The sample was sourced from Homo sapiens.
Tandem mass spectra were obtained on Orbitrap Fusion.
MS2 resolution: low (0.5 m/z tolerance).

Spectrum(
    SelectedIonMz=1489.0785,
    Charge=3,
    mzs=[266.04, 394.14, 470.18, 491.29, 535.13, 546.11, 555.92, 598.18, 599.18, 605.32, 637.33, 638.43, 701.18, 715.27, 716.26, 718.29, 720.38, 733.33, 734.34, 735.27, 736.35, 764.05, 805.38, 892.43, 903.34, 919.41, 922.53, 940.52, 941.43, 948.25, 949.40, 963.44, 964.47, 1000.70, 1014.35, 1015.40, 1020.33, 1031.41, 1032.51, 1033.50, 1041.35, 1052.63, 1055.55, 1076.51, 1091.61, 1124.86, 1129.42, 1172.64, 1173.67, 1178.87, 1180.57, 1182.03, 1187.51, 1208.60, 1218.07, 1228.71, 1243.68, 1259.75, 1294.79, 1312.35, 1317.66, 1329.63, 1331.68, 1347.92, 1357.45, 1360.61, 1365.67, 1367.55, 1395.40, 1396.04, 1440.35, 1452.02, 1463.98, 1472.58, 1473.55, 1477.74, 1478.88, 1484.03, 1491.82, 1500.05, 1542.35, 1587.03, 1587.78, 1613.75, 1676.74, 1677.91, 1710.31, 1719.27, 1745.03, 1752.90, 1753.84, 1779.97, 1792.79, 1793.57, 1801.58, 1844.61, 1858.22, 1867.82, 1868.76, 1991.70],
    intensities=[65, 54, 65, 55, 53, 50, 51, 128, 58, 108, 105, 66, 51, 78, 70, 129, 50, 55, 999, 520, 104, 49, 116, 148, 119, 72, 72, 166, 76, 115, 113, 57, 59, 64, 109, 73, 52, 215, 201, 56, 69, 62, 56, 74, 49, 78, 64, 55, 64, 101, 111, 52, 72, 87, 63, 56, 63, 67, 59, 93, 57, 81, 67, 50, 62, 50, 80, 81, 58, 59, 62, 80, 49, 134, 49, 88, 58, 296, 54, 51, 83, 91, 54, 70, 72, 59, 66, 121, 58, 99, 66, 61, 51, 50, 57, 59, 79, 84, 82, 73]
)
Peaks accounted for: none
Candidate: unidentified